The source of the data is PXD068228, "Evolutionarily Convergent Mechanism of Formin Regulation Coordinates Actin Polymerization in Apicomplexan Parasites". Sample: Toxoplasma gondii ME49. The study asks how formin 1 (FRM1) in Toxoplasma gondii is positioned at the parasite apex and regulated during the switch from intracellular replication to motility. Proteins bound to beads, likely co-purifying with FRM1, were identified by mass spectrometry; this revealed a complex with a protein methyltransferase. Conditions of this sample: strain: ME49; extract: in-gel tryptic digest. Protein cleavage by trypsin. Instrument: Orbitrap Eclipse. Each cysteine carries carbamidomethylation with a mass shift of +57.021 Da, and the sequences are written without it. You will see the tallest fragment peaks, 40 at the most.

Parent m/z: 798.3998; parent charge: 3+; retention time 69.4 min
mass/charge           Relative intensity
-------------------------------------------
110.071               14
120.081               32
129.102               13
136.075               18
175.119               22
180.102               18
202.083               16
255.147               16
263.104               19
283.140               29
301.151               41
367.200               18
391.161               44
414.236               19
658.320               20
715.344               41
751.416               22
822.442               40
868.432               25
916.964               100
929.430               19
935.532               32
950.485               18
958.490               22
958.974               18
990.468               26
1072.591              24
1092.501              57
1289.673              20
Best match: NSVIM[Oxidation]PSTATSSEHLAQVYSVR (prob. 0.90)
Modifications: oxidation on M5
Theoretical neutral mass: 2392.1693 Da
Precursor mass error: +3.5 ppm
Share of listed intensity explained: 58%
Protein: SAG-related sequence SRS44 (SRS44, S8EZL1)
Taxon: Toxoplasma gondii
Precursor neutral mass: 2392.178 Da
Order not fixed by the main ion series: N1-S2, S7-E13, Q17-V21
Matched peaks: Imm-H at 110.071, Imm-Y at 136.075, y1 at 175.119, b2 at 202.083, b3-H2O at 283.140, b3 at 301.151, y6-H2O++ at 367.200, b4 at 414.236, b6 at 658.320, y6 at 751.416, y7 at 822.442, y16++ at 868.432, y17++ at 916.964, y8 at 935.532, y18++ at 990.468, y9 at 1072.591